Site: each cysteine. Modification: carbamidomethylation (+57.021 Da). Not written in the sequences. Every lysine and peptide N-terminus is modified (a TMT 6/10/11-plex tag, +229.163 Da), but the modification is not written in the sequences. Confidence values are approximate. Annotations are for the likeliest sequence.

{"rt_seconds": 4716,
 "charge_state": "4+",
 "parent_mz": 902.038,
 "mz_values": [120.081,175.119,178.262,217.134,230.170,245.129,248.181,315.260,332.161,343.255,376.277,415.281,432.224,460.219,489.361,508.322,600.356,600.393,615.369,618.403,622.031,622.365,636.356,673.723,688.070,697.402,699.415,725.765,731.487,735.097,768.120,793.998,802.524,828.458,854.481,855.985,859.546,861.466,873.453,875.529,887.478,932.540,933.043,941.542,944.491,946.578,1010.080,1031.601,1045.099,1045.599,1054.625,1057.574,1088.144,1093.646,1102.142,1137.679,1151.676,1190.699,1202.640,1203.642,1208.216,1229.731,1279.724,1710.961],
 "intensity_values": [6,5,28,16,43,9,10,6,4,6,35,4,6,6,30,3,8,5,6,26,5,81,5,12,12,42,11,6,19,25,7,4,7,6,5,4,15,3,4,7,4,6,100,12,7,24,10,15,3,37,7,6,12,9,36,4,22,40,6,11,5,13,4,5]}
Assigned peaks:
376.277 y1 +K
489.361 y2 +L
618.403 y3 +E
731.487 y4 +L
802.524 y5 +A
859.546 y6 +G
946.578 y7 +S
1093.646 y8 +F
1190.699 y9 +P
343.255 b1 +I
415.281 b3^2 +KE
508.322 b4^2 +W
1229.731 b6 +VD
615.369 b6^2
793.998 b7^2 +K
875.529 b8^2 +Y
933.043 b9^2 +D
622.365 b9^3
1010.080 b11^2 +PG
673.723 b11^3
1045.599 b12^2 +A
697.402 b12^3
1102.142 b13^2 +L
735.097 b13^3
1151.676 b14^2 +V
768.120 b14^3
1208.216 b15^2 +I
600.393 y3-18
315.260 a1
217.134 internal PF-28
245.129 internal PF
332.161 internal PFS
460.219 internal PFSGA
636.356 internal DKY
120.081 immonium F
230.170 cleaved tag
Best hit: IKEWVDKYDPGALVIPFSGALELK
Chance of being right: 99%
PTMs: only the fixed ones
Explained intensity: 77%
Cleavages seen: 20 of 23
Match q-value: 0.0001
Organism: Cricetulus griseus
Further peaks fit a co-eluting peptide: EGISQEALHTQM[Oxidation]LTAVQEISHLIEPLATAAR, charge 4, m/z 901.48; its peaks: y1 175.119, y7 699.415, y8 828.458, b6 873.453, y9 941.542, b7 944.491, y10 1054.625, b8 1057.574

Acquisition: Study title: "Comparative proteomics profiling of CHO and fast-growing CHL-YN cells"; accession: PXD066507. Origin (species): Cricetulus griseus. The study compares the proteomes of antibody-producing Chinese hamster lung (CHL-YN) cells, antibody-producing CHO-K1 cells and Chinese hamster lung tissue. The aim is to find which features of the fast-growing CHL-YN host come from the tissue and which are unique to the cell line. Biological triplicates of each group were TMT10plex-labelled, pooled and fractionated into 24 fractions, so each run holds all groups. The sample: tmt channels: CHO-K1-IgG cells, CHL-YN-IgG cells, lung tissue (triplicates); fraction: 24. Digestion enzyme: trypsin. Acquisition: HCD on Orbitrap Fusion Lumos.